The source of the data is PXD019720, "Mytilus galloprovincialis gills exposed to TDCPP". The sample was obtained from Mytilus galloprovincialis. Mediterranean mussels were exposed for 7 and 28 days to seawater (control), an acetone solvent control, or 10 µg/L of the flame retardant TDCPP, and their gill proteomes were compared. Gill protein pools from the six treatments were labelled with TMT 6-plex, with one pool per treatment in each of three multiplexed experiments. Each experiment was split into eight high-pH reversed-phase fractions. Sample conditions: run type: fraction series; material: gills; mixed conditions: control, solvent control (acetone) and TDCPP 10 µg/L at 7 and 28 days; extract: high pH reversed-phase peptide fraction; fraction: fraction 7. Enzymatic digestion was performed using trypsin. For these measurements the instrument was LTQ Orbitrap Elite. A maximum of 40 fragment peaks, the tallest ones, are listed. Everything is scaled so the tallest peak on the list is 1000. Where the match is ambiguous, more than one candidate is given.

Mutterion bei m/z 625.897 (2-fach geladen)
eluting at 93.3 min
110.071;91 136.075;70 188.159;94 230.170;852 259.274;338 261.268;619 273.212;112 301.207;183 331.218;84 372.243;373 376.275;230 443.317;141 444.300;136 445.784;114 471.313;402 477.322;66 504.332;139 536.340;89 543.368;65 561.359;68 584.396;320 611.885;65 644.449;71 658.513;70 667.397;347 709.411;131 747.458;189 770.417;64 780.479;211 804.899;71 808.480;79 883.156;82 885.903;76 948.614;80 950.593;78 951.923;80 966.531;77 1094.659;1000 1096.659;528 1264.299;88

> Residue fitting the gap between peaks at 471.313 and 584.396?
Taking the difference yields 113.083, in agreement with leucine or isoleucine (L/I), residue mass 113.084.

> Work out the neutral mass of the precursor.
1249.779 Da, which is the difference m/z − 1.00728 multiplied by 2.

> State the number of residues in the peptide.
It has 7 residues.

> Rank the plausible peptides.
[TMT6plex]-AAVIYQK[TMT6plex] (99%)

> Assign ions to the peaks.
[(136.075, "imm. Y"), (230.170, "whole tag"), (273.212, "a1"), (301.207, "b1"), (372.243, "b2"), (376.275, "y1"), (443.317, "a3"), (471.313, "b3"), (504.332, "y2"), (584.396, "b4"), (667.397, "y3"), (747.458, "b5"), (780.479, "y4"), (950.593, "y6")]

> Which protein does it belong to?
B box-type domain-containing protein (MGAL_10B034785, A0A8B6BXJ1), residues 8 to 14.

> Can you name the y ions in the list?
y1, y2, y3, y4 and y6.

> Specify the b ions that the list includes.
b1, b2, b3, b4 and b5.

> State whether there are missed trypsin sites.
The peptide contains none.